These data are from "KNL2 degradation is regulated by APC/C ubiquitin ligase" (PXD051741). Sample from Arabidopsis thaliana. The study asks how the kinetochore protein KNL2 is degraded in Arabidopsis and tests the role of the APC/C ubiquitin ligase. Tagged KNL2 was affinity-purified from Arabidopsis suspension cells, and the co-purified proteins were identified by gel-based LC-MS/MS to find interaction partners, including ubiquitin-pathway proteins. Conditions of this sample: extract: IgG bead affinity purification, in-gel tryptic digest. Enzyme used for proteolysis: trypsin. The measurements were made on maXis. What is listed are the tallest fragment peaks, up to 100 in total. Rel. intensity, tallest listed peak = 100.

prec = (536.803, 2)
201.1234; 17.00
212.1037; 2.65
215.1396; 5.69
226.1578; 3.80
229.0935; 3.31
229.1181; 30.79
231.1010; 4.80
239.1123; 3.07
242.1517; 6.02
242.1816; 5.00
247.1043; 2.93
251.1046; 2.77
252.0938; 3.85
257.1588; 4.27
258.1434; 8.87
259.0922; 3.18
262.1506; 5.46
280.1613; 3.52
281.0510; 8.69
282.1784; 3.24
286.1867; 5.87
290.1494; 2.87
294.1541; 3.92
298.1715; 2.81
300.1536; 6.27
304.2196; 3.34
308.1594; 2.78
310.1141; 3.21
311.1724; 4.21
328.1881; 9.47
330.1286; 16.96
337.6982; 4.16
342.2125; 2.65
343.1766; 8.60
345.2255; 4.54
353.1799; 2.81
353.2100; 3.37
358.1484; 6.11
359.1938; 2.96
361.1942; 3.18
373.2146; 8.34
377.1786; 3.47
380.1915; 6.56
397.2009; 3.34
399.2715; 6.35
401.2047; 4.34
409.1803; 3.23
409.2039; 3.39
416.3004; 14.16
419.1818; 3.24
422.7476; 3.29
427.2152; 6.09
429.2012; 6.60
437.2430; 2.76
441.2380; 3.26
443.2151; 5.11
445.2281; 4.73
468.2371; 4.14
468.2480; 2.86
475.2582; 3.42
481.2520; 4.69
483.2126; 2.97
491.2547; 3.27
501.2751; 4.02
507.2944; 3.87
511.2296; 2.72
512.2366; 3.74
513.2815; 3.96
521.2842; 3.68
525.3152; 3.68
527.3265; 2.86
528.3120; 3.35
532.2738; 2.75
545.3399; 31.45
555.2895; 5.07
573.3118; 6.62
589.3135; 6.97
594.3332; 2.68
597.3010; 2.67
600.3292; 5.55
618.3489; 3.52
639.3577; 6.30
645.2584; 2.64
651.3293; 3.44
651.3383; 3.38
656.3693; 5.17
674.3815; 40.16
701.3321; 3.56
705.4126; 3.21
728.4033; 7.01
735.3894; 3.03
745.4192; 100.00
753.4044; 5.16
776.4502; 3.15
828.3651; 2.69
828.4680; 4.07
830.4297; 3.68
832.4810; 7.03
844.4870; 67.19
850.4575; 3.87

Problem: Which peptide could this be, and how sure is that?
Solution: DIVAEELKR
Match probability: 0.98

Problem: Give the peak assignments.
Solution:
- 201.12: a2
- 229.12: b2
- 259.09: internal EE
- 286.19: y2-17
- 300.15: internal VAE
- 328.19: b3
- 330.13: internal AEE
- 337.70: y5^2
- 373.21: y6^2
- 399.27: y3-17
- 416.30: y3
- 422.75: y7^2
- 429.20: internal VAEE
- 441.24: b8-17^2
- 443.22: internal AEEL
- 527.33: y4-18
- 528.31: y4-17
- 545.34: y4
- 656.37: y5-18
- 674.38: y5
- 745.42: y6
- 844.49: y7

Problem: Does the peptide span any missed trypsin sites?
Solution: The missed-cleavage count is 1, with no cut after K8.

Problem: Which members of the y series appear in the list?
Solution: y3, y4, y5, y6 and y7.